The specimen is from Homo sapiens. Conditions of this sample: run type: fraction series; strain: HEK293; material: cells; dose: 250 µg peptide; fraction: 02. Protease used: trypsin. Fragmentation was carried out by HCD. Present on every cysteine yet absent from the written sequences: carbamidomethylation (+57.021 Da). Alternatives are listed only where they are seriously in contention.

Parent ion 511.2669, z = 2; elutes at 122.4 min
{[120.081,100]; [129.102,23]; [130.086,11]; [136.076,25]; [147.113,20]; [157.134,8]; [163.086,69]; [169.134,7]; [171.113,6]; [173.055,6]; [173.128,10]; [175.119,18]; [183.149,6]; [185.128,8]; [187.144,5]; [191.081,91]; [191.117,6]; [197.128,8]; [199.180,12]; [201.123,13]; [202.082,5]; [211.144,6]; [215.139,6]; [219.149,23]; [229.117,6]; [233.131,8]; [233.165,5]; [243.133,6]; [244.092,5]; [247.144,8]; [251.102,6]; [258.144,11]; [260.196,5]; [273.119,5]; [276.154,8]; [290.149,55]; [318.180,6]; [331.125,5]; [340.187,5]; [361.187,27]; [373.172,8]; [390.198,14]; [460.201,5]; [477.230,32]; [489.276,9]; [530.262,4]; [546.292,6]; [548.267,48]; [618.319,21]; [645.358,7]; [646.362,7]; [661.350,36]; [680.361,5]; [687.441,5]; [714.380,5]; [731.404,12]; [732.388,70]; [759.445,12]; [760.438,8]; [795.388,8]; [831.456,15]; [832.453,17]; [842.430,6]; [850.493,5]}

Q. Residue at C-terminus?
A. Lysine, i.e. K.

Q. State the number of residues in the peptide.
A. Residue count: 9.

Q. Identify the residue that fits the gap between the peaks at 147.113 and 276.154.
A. The distance between the peaks is 129.041, which fits the residue mass of glutamate (E), 129.043.

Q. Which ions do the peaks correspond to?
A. 147.113 (y1), 276.154 (y2), 390.198 (y3), 477.230 (y4), 548.267 (y5), 661.350 (y6), 732.388 (y7), 831.456 (y8), 191.081 (b1), 290.149 (b2), 361.187 (b3), 129.102 (y1-H2O), 130.086 (y1-NH3), 258.144 (y2-H2O), 373.172 (y3-NH3), 460.201 (y4-NH3), 714.380 (y7-H2O), 163.086 (a1), 157.134 (int. AL-CO), 171.113 (int. VA), 185.128 (int. AL), 202.082 (int. SN), 244.092 (int. NE), 273.119 (int. ASN), 331.125 (int. SNE), 120.081 (immonium F)

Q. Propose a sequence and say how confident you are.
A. (carb)-FVALASNEK [99%]

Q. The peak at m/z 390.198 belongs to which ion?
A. The peak at m/z 390.198 belongs to y3, i.e. the last 3 residues (NEK), charge 1+.

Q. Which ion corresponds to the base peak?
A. Ion: immonium F. m/z: 120.081. Corresponds to the immonium ion of phenylalanine.